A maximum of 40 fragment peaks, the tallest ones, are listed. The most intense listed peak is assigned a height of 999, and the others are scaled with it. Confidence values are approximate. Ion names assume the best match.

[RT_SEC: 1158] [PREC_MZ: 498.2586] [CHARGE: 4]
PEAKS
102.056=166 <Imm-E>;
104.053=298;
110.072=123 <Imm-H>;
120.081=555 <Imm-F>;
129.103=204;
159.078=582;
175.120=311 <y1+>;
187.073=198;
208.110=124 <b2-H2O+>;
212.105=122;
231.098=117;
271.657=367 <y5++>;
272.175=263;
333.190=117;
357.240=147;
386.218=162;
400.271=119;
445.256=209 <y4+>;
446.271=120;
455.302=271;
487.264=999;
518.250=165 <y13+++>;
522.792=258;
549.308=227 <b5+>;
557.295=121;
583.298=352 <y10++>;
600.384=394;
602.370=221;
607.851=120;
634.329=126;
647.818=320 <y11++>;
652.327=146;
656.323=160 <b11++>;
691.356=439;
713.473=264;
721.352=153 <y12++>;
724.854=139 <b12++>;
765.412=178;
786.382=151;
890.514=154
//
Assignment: QPLVE(-18.01)FESQDRHPNGVR (prob. 80%)

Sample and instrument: The peptides come from proteins digested with trypsin. Fragment spectra were generated by HCD and measured on Orbitrap Exploris 480.